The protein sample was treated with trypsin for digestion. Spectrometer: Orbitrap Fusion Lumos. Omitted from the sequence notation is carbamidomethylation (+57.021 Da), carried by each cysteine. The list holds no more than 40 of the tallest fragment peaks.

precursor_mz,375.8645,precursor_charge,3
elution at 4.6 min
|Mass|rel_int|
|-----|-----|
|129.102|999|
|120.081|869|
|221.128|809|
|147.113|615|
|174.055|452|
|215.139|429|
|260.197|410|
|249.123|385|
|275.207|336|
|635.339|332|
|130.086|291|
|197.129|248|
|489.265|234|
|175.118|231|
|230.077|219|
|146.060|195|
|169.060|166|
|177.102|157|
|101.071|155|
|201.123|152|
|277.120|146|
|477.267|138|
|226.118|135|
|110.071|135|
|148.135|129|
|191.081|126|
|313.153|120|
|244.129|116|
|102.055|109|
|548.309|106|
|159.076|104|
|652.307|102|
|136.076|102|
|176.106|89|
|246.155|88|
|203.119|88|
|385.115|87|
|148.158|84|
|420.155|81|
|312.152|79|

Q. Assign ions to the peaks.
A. y1 at 147.113 | y2 at 275.207 | y4 at 477.267 | y5 at 548.309 | y6 at 635.339 | b2 at 249.123 | y1-H2O at 129.102 | y1-NH3 at 130.086 | a2 at 221.128 | Imm-E at 102.055 | Imm-F at 120.081

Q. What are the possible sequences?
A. TFEISASDKK 0.99

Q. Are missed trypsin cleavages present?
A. Missed cleavage count: 1; located after K9.

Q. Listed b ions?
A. b2.

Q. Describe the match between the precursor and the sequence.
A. Calc. m/z 375.8644, error +0.3 ppm.